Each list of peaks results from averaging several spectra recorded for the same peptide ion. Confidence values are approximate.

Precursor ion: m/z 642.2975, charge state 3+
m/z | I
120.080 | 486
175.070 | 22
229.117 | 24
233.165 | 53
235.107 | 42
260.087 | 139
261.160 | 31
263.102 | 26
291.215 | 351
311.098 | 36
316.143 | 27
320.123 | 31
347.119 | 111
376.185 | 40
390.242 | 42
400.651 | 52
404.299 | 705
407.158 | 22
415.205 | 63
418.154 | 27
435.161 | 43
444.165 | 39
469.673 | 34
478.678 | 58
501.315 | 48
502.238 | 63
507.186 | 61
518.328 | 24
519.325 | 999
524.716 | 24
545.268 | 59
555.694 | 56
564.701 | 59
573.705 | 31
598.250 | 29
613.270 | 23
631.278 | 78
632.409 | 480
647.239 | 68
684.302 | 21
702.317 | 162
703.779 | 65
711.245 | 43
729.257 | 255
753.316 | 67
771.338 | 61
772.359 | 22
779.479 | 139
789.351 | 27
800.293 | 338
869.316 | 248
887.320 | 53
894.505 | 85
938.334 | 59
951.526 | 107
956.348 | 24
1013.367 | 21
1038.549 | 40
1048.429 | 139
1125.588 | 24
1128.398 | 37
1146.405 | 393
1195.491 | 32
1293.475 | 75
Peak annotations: 120.080 imm F | 175.070 internal SS | 229.117 internal LD | 233.165 internal FL-CO | 235.107 internal DF-CO | 260.087 internal SGD | 261.160 internal FL | 263.102 internal DF | 291.215 y1 | 320.123 internal GDF | 347.119 internal SSGD | 376.185 internal DFL | 390.242 y5 2+ | 404.299 y2 | 407.158 internal SGDF | 415.205 b3-H3PO4 | 418.154 internal NSSE | 501.315 y3-H2O | 502.238 b4-H3PO4 | 519.325 y3 | 631.278 b5-H3PO4 | 632.409 y4 | 702.317 b6-H3PO4 | 711.245 b5-H2O | 729.257 b5 | 779.479 y5 | 789.351 b7-H3PO4 | 800.293 b6 | 869.316 b7-H2O | 887.320 b7 | 894.505 y6 | 951.526 y7 | 956.348 b8-H2O | 1013.367 b9-H2O | 1038.549 y8 | 1048.429 b10-H3PO4 | 1125.588 y9 | 1128.398 b10-H2O | 1146.405 b10 | 1195.491 b11-H3PO4 | 1293.475 b11
Peptide: (itraq4)-S(ph)NSSEASSGDFLDLK(itraq4) [50%]; else (itraq4)-SNS(ph)SEASSGDFLDLK(itraq4) [45%]
The doubt is over which residue is modified.
Protein match: Jupiter microtubule associated homolog 1 (Jpt1, P97825)
Location: 85-99
Taxon: Mus musculus

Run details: The sample originates from Mus musculus. The peptide ions were fragmented by HCD.